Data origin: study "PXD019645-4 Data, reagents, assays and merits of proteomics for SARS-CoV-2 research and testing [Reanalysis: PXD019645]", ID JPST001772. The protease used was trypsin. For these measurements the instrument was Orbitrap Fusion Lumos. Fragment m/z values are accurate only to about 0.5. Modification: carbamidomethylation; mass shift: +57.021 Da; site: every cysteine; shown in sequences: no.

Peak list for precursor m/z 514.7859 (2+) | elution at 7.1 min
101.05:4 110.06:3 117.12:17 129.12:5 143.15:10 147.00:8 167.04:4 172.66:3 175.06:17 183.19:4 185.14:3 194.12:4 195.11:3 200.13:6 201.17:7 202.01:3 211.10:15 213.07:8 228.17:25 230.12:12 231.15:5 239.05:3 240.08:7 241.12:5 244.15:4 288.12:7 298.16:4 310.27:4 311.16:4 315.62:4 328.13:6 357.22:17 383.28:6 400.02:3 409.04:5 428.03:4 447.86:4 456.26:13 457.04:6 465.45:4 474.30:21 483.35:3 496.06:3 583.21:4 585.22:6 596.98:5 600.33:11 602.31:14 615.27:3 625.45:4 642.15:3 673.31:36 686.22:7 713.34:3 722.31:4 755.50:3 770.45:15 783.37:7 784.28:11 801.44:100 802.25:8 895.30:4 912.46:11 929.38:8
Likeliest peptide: VQQAQWLR
Confidence: 99%
Precursor error: +0.9 ppm
Explained intensity: 54%
Backbone bonds with an ion: 7 of 7
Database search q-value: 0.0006
Precursor neutral mass: 1027.557 Da
What each peak is:
175.06	y1
200.13	a2
211.10	b2-NH3
228.17	b2
288.12	y2
328.13	a3
456.26	y3-H2O
474.30	y3
602.31	y4
673.31	y5
713.34	a6
783.37	y6-H2O
784.28	y6-NH3
801.44	y6
802.25	y6 isotope
912.46	y7-NH3
929.38	y7